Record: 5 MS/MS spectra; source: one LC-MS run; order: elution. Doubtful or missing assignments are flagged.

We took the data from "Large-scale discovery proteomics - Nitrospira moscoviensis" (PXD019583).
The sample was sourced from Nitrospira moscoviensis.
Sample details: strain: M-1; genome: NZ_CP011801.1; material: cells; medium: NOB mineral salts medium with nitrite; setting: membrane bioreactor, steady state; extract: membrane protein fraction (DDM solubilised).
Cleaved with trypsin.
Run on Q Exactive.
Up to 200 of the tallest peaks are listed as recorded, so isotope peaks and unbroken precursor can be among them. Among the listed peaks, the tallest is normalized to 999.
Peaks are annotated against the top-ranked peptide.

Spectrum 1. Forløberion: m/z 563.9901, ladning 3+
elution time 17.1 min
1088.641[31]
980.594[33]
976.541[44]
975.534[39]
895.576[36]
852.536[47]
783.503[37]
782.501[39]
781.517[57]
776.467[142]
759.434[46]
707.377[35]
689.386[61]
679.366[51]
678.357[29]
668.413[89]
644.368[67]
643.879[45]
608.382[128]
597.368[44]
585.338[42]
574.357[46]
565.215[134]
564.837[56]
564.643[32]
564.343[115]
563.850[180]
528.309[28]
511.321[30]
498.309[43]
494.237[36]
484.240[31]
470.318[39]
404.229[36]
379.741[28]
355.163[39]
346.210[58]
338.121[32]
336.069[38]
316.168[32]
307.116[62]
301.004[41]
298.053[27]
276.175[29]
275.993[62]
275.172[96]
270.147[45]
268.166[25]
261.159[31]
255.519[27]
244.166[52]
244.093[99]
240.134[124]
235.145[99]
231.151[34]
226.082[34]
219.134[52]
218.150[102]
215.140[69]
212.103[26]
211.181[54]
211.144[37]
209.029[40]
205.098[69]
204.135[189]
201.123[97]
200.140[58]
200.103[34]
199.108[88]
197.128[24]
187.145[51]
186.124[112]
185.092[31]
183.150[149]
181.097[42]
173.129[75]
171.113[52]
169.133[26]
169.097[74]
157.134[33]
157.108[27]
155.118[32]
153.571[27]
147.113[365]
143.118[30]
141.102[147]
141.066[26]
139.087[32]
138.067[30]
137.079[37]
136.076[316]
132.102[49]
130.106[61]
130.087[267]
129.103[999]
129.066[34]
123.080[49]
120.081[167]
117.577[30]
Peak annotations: 147.113 is y1 +K; 218.150 is y2 +A; 574.357 is y6; 689.386 is y7 +D; 975.534 is y9 +TK(cam); 1088.641 is y10 +I; 643.879 is y12++ +PT; 404.229 is b4; 129.103 is y1-H2O; 130.087 is y1-NH3; 200.140 is y2-H2O; 201.123 is y2-NH3; 316.168 is b3-NH3; 678.357 is b13-H2O++; 120.081 is Imm-F; 130.106 is y1-H2O isotope; 976.541 is y9 isotope
Rank 1: KFGAPTITK(cam)DGVTVAK
Certainty: 35%

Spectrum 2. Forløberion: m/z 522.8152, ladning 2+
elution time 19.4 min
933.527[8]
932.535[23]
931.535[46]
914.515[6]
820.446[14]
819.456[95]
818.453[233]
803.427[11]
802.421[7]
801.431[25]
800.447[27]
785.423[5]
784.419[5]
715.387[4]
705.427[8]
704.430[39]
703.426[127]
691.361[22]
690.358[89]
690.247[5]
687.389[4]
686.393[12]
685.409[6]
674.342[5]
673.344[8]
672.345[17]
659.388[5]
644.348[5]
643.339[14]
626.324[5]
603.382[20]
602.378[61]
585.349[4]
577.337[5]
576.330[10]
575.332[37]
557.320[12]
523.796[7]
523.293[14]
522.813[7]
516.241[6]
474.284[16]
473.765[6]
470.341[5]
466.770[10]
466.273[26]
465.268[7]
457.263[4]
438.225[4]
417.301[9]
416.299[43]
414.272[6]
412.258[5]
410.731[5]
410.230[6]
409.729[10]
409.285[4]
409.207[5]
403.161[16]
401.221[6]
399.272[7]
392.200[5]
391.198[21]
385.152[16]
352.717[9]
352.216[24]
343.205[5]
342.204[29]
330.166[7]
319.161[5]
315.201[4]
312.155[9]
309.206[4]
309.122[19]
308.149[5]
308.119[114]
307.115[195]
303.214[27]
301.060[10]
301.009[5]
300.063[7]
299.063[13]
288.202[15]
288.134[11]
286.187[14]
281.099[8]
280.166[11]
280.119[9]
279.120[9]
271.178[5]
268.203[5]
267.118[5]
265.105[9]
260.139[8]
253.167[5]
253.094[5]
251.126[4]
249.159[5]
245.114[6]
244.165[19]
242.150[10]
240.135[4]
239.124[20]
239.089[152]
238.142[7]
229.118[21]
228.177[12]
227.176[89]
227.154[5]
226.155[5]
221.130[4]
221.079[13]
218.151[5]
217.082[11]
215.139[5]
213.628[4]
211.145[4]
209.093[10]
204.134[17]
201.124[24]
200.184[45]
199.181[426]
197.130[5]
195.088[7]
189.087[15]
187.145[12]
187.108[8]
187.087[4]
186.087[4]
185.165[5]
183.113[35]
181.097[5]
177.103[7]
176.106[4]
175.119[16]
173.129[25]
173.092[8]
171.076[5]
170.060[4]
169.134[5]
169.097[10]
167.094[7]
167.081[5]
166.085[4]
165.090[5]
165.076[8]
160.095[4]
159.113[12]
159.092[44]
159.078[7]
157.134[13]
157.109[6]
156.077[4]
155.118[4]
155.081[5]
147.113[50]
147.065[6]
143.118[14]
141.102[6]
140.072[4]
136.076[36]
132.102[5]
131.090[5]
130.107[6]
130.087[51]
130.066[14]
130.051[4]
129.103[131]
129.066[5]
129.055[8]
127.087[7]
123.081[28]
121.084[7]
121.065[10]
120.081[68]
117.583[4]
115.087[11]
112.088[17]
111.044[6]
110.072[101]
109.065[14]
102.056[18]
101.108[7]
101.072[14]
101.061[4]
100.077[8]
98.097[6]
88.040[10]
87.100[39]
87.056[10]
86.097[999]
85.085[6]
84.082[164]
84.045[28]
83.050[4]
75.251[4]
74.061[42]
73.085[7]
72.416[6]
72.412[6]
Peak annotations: 147.113 is y1 +K; 303.214 is y2 +R; 416.299 is y3 +I; 602.378 is y4 +W; 703.426 is y5 +T; 352.216 is y5++; 818.453 is y6 +D; 409.729 is y6++; 931.535 is y7 +L; 466.273 is y7++; 227.176 is b2 +LL; 342.204 is b3 +D; 129.103 is y1-H2O; 130.087 is y1-NH3; 286.187 is y2-NH3; 399.272 is y3-NH3; 585.349 is y4-NH3; 685.409 is y5-H2O; 686.393 is y5-NH3; 800.447 is y6-H2O; 801.431 is y6-NH3; 401.221 is y6-NH3++; 914.515 is y7-NH3; 457.263 is y7-H2O++; 199.181 is a2; 522.813 is p++; 189.087 is int. DT-CO; 201.124 is int. LD-CO; 217.082 is int. DT; 229.118 is int. LD; 260.139 is int. TW-CO; 288.134 is int. TW; 312.155 is int. LDT-H2O; 330.166 is int. LDT; 385.152 is int. DTW-H2O; 403.161 is int. DTW; 557.320 is int. TWIR; 74.061 is Imm-T; 84.082 is Imm-K-NH3; 86.097 is Imm-L/I; 88.040 is Imm-D; 101.108 is Imm-K; 112.088 is Imm-R-NH3; 159.092 is Imm-W; 85.085 is Imm-K-NH3 isotope; 87.100 is Imm-L/I isotope; 131.090 is y1-NH3 isotope; 160.095 is Imm-W isotope; 200.184 is a2 isotope; 228.177 is b2 isotope; 343.205 is b3 isotope; 352.717 is y5++ isotope; 410.230 is y6++ isotope; 410.731 is y6++ 2nd isotope; 417.301 is y3 isotope; 603.382 is y4 isotope; 704.430 is y5 isotope; 819.456 is y6 isotope; 932.535 is y7 isotope
Rank 1: LLDTWIRK
Certainty: 99%
Calculated mass: 1043.6128 Da
Backbone bonds with an ion: 7 of 7
Specificity: one end was not made by the enzyme

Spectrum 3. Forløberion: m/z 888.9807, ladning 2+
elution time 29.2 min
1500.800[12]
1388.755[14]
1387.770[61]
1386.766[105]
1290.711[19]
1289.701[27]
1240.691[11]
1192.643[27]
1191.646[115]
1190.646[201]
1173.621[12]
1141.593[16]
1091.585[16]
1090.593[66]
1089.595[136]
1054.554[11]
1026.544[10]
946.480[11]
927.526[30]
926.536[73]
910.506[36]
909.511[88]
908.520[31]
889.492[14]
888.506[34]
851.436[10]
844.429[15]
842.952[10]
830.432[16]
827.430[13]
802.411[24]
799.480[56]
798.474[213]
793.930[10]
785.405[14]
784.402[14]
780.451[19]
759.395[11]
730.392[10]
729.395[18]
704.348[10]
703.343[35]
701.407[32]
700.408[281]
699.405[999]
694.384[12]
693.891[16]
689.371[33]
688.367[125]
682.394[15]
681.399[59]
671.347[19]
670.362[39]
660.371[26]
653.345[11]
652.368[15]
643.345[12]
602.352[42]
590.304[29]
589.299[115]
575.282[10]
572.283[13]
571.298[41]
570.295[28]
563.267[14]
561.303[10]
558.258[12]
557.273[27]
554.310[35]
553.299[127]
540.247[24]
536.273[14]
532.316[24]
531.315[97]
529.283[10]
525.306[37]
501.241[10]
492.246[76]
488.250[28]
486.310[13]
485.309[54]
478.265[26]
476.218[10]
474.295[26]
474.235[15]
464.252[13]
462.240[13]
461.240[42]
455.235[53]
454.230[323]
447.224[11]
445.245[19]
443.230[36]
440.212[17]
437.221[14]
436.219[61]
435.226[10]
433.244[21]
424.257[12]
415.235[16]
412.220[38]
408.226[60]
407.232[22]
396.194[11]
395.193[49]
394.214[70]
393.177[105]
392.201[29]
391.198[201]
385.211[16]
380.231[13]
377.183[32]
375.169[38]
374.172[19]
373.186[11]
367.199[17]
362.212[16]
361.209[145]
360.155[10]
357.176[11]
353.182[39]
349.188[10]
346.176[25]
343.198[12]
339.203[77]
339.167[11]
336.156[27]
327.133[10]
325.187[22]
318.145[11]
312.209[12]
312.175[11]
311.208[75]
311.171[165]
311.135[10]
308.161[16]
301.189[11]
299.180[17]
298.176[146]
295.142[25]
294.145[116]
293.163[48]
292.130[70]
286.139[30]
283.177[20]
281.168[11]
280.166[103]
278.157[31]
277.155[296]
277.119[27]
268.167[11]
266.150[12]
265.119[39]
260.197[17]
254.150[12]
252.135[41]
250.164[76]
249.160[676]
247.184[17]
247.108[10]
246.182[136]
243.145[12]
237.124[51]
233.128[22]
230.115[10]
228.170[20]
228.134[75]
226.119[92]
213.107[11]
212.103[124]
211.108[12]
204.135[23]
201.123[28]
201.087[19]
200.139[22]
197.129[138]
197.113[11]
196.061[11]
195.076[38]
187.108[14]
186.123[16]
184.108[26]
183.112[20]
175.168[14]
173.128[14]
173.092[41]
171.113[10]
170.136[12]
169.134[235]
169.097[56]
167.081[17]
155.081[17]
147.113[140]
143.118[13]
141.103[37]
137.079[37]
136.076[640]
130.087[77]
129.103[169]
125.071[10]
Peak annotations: 147.113 is y1 +K; 246.182 is y2 +V; 361.209 is y3 +D; 474.295 is y4 +I; 531.315 is y5 +G; 602.352 is y6 +A; 699.405 is y7 +P; 798.474 is y8 +V; 926.536 is y9 +Q; 1089.595 is y10 +Y; 1190.646 is y11 +T; 1289.701 is y12 +V; 1386.766 is y13 +P; 693.891 is y13++; 1500.800 is y14 +N; 277.155 is b2 +YI; 391.198 is b3 +N; 488.250 is b4 +P; 688.367 is b6 +VT; 851.436 is b7 +Y; 129.103 is y1-H2O; 130.087 is y1-NH3; 228.170 is y2-H2O; 343.198 is y3-H2O; 681.399 is y7-H2O; 908.520 is y9-H2O; 909.511 is y9-NH3; 1173.621 is y11-NH3; 373.186 is b3-H2O; 374.172 is b3-NH3; 570.295 is b5-NH3; 670.362 is b6-H2O; 671.347 is b6-NH3; 249.160 is a2; 660.371 is a6; 141.103 is int. PA-CO; 143.118 is int. GI-CO; 169.097 is int. PA; 169.134 is int. PV-CO; 171.113 is int. GI; 173.128 is int. VT-CO; 183.112 is int. VT-H2O; 184.108 is int. NP-CO; 197.129 is int. PV; 200.139 is int. IN-CO; 201.123 is int. VT; 212.103 is int. NP; 226.119 is int. PAG; 228.134 is int. IN; 237.124 is int. TY-CO; 247.108 is int. TY-H2O; 265.119 is int. TY; 268.167 is int. VPA; 280.166 is int. PVT-H2O; 286.139 is int. GID; 292.130 is int. YQ; 298.176 is int. PVT; 311.171 is int. NPV; 325.187 is int. INP; 339.203 is int. PAGI; 357.176 is int. AGID; 375.169 is int. TYQ-H2O; 385.211 is int. GIDV; 393.177 is int. TYQ; 412.220 is int. NPVT; 424.257 is int. INPV; 454.230 is int. PAGID; 461.240 is int. PVTY; 492.246 is int. VTYQ; 553.299 is int. PAGIDV; 589.299 is int. PVTYQ; 136.076 is Imm-Y; 137.079 is Imm-Y isotope; 170.136 is int. PV-CO isotope; 213.107 is int. NP isotope; 247.184 is y2 isotope; 250.164 is a2 isotope; 278.157 is b2 isotope; 281.168 is int. PVT-H2O isotope; 299.180 is int. PVT isotope; 312.175 is int. NPV isotope; 362.212 is y3 isotope; 392.201 is b3 isotope; 455.235 is int. PAGID isotope; 462.240 is int. PVTY isotope; 532.316 is y5 isotope; 590.304 is int. PVTYQ isotope; 689.371 is b6 isotope; 700.408 is y7 isotope; 701.407 is y7 2nd isotope; 799.480 is y8 isotope; 910.506 is y9-NH3 isotope; 1090.593 is y10 isotope; 1191.646 is y11 isotope; 1192.643 is y11 2nd isotope; 1290.711 is y12 isotope; 1387.770 is y13 isotope
Rank 1: YINPVTYQVPAGIDVK
Certainty: 99%
Calculated mass: 1775.9458 Da
Backbone bonds with an ion: 14 of 15
Protein: Large ribosomal subunit protein uL6 (rplF, A0A0K2G9V7)
Specificity: one end was not made by the enzyme

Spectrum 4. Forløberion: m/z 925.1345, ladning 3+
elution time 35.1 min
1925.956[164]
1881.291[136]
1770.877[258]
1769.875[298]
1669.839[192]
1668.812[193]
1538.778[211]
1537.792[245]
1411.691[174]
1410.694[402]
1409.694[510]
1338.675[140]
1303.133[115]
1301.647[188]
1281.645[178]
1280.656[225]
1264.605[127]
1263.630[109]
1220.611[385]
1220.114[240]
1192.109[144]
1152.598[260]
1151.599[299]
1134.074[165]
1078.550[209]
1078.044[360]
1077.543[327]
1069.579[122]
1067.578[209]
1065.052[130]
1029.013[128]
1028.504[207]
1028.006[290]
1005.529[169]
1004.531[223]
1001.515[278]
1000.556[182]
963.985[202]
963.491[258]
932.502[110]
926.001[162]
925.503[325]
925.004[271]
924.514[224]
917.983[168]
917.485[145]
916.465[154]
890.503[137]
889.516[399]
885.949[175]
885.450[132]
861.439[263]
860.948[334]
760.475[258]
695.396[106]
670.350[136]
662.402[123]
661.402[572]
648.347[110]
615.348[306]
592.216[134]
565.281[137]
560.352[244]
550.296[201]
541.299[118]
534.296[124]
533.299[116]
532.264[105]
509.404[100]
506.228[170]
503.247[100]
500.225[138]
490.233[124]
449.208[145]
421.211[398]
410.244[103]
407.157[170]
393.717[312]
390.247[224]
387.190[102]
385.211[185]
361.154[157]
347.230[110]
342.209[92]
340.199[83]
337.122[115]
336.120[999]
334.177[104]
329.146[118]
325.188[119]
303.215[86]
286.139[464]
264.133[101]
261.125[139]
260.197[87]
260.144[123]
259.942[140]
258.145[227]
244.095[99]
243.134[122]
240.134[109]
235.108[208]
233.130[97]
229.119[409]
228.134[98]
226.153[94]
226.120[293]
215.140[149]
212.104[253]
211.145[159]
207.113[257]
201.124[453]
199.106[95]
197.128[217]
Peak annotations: 303.215 is y2 +RK; 390.247 is y3 +S; 560.352 is y5 +GL; 661.402 is y6 +T; 760.475 is y7 +V; 889.516 is y8 +E; 1004.531 is y9 +D; 1151.599 is y10 +F; 1280.656 is y11 +E; 1409.694 is y12 +E; 1537.792 is y13 +K; 1668.812 is y14 +M; 1769.875 is y15 +T; 885.450 is y15++; 1925.956 is y17 +GV; 963.491 is y17++; 1028.006 is y18++ +E; 1077.543 is y19++ +V; 1134.074 is y20++ +I; 1220.114 is y22++ +GD; 1301.647 is y23++ +Y; 334.177 is b3 +VAY; 506.228 is b5 +GD; 1263.630 is y11-NH3; 240.134 is int. GVT-H2O; 258.145 is int. GVT; 286.139 is int. GDI; 336.120 is int. YGD; 385.211 is int. GDIV; 387.190 is int. KEE; 407.157 is int. AYGD; 490.233 is int. TMKE; 337.122 is int. YGD isotope; 662.402 is y6 isotope; 885.949 is y15++ isotope; 963.985 is y17++ isotope; 1005.529 is y9 isotope; 1028.504 is y18++ isotope; 1029.013 is y18++ 2nd isotope; 1078.044 is y19++ isotope; 1078.550 is y19++ 2nd isotope; 1152.598 is y10 isotope; 1220.611 is y22++ isotope; 1410.694 is y12 isotope; 1411.691 is y12 2nd isotope; 1770.877 is y15 isotope
Rank 1: VAYGDIVEGVTMKEEFDEVTGLSRK via the M+1 peak
Certainty: 99%
Calculated mass: 2771.3688 Da
Backbone bonds with an ion: 19 of 24
Protein: DNA-directed RNA polymerase subunit beta' (rpoC, A0A0K2G9J9)

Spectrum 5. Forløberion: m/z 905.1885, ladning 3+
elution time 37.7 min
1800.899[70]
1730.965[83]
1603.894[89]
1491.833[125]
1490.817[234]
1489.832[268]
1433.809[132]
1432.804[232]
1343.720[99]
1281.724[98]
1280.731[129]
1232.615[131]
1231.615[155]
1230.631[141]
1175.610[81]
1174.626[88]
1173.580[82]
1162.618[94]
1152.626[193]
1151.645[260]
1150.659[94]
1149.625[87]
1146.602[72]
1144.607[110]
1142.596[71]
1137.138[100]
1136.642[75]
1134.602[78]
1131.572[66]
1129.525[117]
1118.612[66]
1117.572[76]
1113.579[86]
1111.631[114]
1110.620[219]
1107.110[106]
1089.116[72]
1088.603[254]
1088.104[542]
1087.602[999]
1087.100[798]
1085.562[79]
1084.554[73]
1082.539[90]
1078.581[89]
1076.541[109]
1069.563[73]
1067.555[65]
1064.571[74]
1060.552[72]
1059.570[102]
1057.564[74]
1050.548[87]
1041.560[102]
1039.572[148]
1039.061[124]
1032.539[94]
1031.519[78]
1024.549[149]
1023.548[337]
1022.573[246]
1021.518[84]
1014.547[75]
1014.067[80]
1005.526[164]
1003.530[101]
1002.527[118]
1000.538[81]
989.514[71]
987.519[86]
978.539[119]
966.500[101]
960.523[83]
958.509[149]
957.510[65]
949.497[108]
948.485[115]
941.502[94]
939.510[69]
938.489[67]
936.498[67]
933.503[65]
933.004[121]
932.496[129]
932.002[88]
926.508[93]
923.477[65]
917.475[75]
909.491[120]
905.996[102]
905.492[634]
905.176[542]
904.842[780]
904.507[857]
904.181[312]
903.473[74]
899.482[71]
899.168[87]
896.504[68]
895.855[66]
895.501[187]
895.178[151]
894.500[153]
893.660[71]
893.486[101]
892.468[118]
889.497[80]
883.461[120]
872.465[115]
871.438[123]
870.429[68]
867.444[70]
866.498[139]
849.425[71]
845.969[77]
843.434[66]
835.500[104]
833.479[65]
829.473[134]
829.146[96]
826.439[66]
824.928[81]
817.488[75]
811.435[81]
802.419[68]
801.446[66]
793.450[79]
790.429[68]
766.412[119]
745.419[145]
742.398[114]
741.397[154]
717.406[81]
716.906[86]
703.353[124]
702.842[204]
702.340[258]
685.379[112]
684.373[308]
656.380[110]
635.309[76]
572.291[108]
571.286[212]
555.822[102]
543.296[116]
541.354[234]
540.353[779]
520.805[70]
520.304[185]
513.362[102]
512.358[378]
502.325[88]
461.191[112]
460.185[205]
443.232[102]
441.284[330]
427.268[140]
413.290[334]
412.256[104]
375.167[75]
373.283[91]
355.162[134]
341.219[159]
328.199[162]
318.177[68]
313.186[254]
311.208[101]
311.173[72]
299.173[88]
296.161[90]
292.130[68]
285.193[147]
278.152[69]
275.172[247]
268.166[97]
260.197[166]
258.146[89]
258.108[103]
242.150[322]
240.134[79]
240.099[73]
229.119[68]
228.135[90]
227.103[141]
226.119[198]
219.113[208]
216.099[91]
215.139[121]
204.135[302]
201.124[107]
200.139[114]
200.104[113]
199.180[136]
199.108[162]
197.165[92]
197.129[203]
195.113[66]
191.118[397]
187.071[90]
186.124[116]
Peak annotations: 260.197 is y2 +LK; 373.283 is y3 +L; 502.325 is y4 +E; 793.450 is y6 +YQ; 894.500 is y7 +T; 1023.548 is y8 +E; 1151.645 is y9 +K; 1432.804 is y12 +PAI; 716.906 is y12++; 1489.832 is y13 +G; 745.419 is y13++; 1730.965 is y16 +GAL; 1087.100 is y20++; 1136.642 is y21++ +V; 200.139 is b2 +KA; 328.199 is b4 +GA; 441.284 is b5 +I; 540.353 is b6 +V; 835.500 is b9 +PPT; 520.304 is b11++ +FG; 1110.620 is b12 +A; 555.822 is b12++; 1280.731 is b14 +LG; 1005.526 is y8-H2O; 1134.602 is y9-NH3; 1078.581 is y20-NH3++; 240.134 is b3-NH3; 311.173 is b4-NH3; 817.488 is b9-H2O; 1022.573 is b11-NH3; 413.290 is a5; 512.358 is a6; 899.168 is p-NH3+++; 200.104 is int. AGA; 226.119 is int. GPA; 242.150 is int. GAI; 268.166 is int. LGP; 278.152 is int. PPT-H2O; 296.161 is int. PPT; 299.173 is int. GALG; 313.186 is int. AGAI; 341.219 is int. GAIV; 443.232 is int. PPTF; 571.286 is int. PPTFGA; 513.362 is a6 isotope; 520.805 is b11++ isotope; 541.354 is b6 isotope; 572.291 is int. PPTFGA isotope; 717.406 is y12++ isotope; 895.501 is y7 isotope; 896.504 is y7 2nd isotope; 1024.549 is y8 isotope; 1087.602 is y20++ isotope; 1088.104 is y20++ 2nd isotope; 1088.603 is y20++ 3rd isotope; 1111.631 is b12 isotope; 1137.138 is y21++ isotope; 1281.724 is b14 isotope; 1433.809 is y12 isotope
Rank 1: KAGAIVPPTFGALGPAIKETYQELLK via the M+1 peak
Certainty: 99%
Calculated mass: 2711.5262 Da
Backbone bonds with an ion: 17 of 25
Protein: ATP citrate lyase, alpha subunit (aclA, A0A0K2G940)